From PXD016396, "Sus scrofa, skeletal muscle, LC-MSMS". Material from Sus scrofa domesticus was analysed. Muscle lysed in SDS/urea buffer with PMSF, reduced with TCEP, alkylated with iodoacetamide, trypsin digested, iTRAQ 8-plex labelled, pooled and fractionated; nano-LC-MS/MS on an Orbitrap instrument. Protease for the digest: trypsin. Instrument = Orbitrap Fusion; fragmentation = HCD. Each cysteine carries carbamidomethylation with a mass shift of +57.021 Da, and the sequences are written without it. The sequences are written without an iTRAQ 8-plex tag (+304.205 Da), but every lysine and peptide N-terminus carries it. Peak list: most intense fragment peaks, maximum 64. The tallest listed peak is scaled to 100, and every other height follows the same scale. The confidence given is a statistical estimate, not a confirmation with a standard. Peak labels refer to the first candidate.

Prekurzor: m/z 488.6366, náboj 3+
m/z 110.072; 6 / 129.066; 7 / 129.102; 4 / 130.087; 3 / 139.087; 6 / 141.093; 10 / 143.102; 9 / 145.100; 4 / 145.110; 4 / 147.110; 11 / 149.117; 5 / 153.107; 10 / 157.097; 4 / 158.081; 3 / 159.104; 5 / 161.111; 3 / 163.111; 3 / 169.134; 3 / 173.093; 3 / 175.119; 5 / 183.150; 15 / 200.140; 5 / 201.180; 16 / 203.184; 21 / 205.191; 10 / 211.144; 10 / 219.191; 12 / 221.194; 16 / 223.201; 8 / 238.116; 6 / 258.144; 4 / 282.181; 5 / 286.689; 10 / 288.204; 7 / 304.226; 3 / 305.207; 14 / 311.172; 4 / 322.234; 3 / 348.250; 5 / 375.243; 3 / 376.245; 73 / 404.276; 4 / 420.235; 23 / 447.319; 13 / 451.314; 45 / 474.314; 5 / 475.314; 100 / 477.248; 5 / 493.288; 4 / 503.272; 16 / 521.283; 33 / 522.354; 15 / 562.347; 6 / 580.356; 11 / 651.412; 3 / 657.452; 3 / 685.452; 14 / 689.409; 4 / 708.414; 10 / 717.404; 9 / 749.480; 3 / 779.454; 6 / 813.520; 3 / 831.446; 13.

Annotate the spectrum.
b2 at 475.314 | b1 at 376.245 | y1 at 451.314 | internal PL-CO at 183.150 | b4 at 685.452 | a2 at 447.319 | y2 at 580.356 | y4 at 708.414 | internal PL at 211.144 | internal AG at 129.066 | y2-H2O at 562.347 | y5 at 779.454 | internal PLA at 282.181 | a1 at 348.250 | b6 at 813.520 | a4 at 657.452

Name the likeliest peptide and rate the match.
AVPLAGAEK
ID confidence: 0.99

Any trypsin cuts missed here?
No, none.